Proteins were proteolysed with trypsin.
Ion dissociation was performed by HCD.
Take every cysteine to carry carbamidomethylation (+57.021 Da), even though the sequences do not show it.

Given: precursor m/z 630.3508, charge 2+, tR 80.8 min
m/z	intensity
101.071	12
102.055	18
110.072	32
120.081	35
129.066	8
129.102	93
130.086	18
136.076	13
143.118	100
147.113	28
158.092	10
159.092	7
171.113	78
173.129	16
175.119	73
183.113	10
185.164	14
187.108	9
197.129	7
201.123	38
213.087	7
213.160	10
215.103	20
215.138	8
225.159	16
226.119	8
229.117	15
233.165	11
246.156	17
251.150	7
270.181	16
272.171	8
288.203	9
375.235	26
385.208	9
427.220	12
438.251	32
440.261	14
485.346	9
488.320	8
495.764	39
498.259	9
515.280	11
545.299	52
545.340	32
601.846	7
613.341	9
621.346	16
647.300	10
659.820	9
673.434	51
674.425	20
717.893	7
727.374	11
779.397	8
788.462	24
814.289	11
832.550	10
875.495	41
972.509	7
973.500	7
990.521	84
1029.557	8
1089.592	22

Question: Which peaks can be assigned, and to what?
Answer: 143.118: a2+, 158.092: y1-NH3+, 171.113: b2+, 173.129: int. IS-CO, 175.119: y1+, 183.113: int. IS-H2O, 185.164: int. LV-CO, 187.108: int. VD-CO, 201.123: int. IS, 213.160: int. LV, 215.103: int. VD, 270.181: b3+, 288.203: y2+, 375.235: y3+, 385.208: b4+, 438.251: y8++, 488.320: y4+, 495.764: y9++, 545.299: y10++, 545.340: y5+, 601.846: y11++, 621.346: p-H2O++, 673.434: y6+, 788.462: y7+, 875.495: y8+, 972.509: b10+, 973.500: y9-NH3+, 990.521: y9+, 1089.592: y10+

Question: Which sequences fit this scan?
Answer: GLVDSDKGISLR [secure]

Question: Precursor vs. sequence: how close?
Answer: With a calculated m/z of 630.3513, the error comes to -0.8 ppm.

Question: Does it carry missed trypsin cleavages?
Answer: Uncut after K7; total 1.

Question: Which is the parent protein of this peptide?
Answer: DNA ligase 1 (LIG1, P18858), residues 860 to 871.

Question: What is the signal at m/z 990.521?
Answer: m/z 990.521, ion y9+, the last 9 residues (DSDKGISLR), charge 1+.